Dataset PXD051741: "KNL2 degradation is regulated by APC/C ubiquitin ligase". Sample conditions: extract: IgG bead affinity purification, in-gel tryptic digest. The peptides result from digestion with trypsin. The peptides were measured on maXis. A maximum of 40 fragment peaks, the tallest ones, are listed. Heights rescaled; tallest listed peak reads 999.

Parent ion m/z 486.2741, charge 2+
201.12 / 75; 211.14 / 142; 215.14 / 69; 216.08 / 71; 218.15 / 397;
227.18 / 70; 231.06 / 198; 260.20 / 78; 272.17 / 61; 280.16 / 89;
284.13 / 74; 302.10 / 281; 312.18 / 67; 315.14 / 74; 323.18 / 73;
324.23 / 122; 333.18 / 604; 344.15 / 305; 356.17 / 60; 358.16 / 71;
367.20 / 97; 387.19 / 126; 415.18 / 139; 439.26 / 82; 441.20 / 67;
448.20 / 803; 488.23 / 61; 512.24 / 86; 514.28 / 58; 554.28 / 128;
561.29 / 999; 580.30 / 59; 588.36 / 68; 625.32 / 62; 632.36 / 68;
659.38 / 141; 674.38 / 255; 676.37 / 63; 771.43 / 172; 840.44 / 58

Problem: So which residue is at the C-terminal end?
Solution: K (lysine).

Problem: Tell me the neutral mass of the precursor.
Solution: 970.534 Da. Working: subtract the proton mass 1.00728 from the m/z, then multiply by 2.

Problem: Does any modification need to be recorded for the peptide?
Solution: Yes. To be listed: deamidation on N6.

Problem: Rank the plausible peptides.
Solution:
#1 LSPILN[+0.9840]DAK | 99%

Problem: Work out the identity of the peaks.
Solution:
- b2, 201.12
- internal PI, 211.14
- y2, 218.15
- internal N[+0.9840]D, 231.06
- b3-H2O, 280.16
- internal N[+0.9840]DA, 302.10
- y3, 333.18
- internal LN[+0.9840]D, 344.15
- internal LN[+0.9840]DA, 415.18
- y4, 448.20
- internal PILN[+0.9840]D, 554.28
- y5, 561.29
- internal PILN[+0.9840]DA, 625.32
- y6, 674.38
- y7, 771.43
- y8-H2O, 840.44